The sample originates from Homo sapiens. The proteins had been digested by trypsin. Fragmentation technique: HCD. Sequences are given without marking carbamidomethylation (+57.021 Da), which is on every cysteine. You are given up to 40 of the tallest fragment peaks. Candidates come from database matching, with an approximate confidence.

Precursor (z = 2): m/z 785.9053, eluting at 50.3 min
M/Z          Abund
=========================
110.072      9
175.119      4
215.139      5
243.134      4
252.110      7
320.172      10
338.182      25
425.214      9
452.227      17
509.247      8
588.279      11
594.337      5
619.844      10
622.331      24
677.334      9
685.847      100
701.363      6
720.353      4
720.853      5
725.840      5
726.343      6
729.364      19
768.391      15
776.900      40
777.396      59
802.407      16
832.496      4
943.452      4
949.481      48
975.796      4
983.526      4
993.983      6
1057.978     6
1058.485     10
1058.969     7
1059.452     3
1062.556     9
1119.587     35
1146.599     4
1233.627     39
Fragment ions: 175.12 y1 +R; 425.21 y3 +SY; 588.28 y4 +Y; 701.36 y5 +L; 802.41 y6 +T; 949.48 y7 +F; 1062.56 y8 +I; 1119.59 y9 +G; 685.85 y11^2 +HN; 729.36 y12^2 +S; 338.18 b3 +LSH; 452.23 b4 +N; 509.25 b5 +G; 622.33 b6 +I; 983.53 b9 +FTL; 1146.60 b10 +Y; 1233.63 b11 +S; 677.33 y11-NH3^2; 720.35 y12-H2O^2; 720.85 y12-NH3^2; 320.17 b3-H2O; 594.34 a6; 776.90 precursor-H2O^2; 777.40 precursor-NH3^2; 215.14 int(TL); 252.11 int(HN); 110.07 H immonium
Sequence: LSHNGIFTLYSYR - very strong, 99%
Formula: C73H107N19O20
Calculated mass: 1569.7940 Da
Order not shown by the fragments: none